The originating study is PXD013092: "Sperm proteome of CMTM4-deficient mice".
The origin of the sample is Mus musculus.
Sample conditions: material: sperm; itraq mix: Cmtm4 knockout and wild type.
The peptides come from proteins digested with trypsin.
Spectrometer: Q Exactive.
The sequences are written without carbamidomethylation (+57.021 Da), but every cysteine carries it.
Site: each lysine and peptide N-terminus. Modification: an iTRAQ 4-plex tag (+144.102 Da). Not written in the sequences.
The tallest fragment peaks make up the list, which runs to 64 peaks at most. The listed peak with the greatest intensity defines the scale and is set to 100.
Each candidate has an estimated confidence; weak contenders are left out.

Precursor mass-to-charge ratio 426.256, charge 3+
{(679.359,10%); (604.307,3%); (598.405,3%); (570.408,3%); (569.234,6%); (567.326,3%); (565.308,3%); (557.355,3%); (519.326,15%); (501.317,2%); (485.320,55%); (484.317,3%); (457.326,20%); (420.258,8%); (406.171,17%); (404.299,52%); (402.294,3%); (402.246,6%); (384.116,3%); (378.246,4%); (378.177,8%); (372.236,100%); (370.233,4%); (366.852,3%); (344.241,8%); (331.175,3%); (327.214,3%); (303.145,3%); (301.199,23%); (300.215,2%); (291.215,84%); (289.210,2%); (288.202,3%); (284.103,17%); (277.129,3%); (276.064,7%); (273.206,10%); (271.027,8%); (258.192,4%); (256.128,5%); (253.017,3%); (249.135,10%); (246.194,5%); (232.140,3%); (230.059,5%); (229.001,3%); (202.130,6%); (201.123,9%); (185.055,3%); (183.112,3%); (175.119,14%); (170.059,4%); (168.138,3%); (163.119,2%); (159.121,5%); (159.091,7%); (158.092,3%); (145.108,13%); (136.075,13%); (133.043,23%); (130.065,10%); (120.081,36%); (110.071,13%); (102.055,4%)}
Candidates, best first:
#1 GVALLCDIK (prob. 99%)
Modifications: only the fixed ones; Calculated mass: 1275.7464 Da; Intensity explained: 60%; Bonds covered: 8 of 8; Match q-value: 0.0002; Source protein: Dynein axonemal heavy chain 8 (Dnah8, Q91XQ0); Residues: 4723-4731
Peak labels:
ion	m/z
imm(C(cam))	133.043
tag ion	145.108
b1	202.130
a2	273.206
internal CD	276.064
y1	291.215
b2	301.199
y4-H2O++	331.175
a3	344.241
b3	372.236
y2	404.299
a4	457.326
b4	485.320
y3-H2O	501.317
y3	519.326
a5	570.408
b5	598.405
y4	679.359